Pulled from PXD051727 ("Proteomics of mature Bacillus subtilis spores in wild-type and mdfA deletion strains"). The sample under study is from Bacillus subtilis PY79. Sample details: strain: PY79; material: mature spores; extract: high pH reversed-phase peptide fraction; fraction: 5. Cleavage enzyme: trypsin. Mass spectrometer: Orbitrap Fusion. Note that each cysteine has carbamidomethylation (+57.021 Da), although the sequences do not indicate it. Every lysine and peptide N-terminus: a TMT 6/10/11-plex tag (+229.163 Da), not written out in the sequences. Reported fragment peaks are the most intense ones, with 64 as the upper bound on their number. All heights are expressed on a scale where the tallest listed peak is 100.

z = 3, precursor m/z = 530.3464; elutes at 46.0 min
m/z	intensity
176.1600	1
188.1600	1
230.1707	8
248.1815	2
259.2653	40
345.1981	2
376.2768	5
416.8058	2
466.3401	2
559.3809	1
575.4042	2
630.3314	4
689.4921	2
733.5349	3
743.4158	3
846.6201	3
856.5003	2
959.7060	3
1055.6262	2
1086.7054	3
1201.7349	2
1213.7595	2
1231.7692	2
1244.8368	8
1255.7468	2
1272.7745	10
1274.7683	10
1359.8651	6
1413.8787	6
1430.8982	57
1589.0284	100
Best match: DGEVILKK (90%)
Modifications: only the fixed ones | Theoretical neutral mass: 1588.0168 Da | Precursor mass error: +0.3 ppm | Cleavages seen: 5 of 7 | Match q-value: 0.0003 | Protein: Stage V sporulation protein T (spoVT, P37554)
Fragment annotation: cleaved tag (230.17) | b1 (345.20) | y1 (376.28) | b4 (630.33) | y2 (733.53) | b5 (743.42) | y3 (846.62) | b6 (856.50) | y4 (959.71) | b7 (1213.76) | y7 (1244.84) | precursor (1589.03)